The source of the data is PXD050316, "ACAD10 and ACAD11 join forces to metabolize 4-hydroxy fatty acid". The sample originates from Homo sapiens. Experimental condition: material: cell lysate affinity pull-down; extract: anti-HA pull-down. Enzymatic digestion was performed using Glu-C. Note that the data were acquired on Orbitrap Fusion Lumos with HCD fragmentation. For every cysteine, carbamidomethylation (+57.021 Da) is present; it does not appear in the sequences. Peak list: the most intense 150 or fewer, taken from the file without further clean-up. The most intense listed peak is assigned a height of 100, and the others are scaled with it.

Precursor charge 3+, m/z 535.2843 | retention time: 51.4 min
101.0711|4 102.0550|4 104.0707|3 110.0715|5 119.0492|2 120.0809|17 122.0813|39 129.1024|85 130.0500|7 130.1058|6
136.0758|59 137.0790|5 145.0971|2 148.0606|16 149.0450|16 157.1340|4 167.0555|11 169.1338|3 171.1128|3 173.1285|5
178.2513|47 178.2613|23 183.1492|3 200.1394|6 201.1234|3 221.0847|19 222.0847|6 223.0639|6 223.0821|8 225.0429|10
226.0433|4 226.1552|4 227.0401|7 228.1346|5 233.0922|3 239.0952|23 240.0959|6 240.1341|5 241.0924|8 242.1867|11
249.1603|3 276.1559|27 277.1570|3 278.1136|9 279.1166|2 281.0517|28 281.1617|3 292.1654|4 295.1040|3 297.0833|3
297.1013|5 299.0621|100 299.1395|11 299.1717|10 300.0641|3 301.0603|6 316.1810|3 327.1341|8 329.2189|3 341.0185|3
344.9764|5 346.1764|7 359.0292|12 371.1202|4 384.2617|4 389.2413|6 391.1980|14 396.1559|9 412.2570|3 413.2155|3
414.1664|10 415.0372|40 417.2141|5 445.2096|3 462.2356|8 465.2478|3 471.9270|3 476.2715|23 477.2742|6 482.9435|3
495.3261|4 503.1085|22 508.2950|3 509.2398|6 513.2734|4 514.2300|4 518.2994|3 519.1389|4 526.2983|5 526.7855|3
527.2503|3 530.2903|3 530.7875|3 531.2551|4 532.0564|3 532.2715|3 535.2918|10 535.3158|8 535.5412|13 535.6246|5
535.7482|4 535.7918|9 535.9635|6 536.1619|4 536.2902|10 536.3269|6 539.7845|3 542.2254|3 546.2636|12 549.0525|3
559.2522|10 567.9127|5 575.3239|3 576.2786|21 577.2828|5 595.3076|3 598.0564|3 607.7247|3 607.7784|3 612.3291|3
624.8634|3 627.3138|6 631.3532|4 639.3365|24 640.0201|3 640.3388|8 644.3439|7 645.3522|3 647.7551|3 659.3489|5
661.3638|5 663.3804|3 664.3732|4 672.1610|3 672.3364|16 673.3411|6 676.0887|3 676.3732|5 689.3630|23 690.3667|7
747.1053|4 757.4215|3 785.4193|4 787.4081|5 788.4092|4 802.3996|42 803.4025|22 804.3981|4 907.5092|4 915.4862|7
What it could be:
  YNLANIIYYSLKE | 99%
Calculated monoisotopic mass: 1602.8294 Da
Error: +1.1 ppm
Share of listed intensity explained: 32%
Bond coverage: 11 of 12
Stretches of unproven order: Y1-N2
Explained peaks:
- y1, 148.0606
- y2, 276.1559
- y3, 389.2413
- y4, 476.2715
- y5, 639.3365
- y6, 802.3996
- y7, 915.4862
- b2, 278.1136
- b3, 391.1980
- b4, 462.2356
- b5, 576.2786
- b6, 689.3630
- y1-18, 130.0500
- b4-17, 445.2096
- b5-17, 559.2522
- b6-17, 672.3364
- b7-17, 785.4193
- a6, 661.3638
- NLA internal, 299.1717
- SLK internal, 329.2189
- YYS-18 internal, 396.1559
- LANI internal, 412.2570
- NLAN internal, 413.2155
- YYS internal, 414.1664
- IYYS internal, 527.2503
- imm E, 102.0550
- imm Y, 136.0758
- imm Y iso1, 137.0790
- y2 iso1, 277.1570
- b2 iso1, 279.1166
- y4 iso1, 477.2742
- b5 iso1, 577.2828
- y5 iso1, 640.3388
- b6-17 iso1, 673.3411
- b6 iso1, 690.3667
- y6 iso1, 803.4025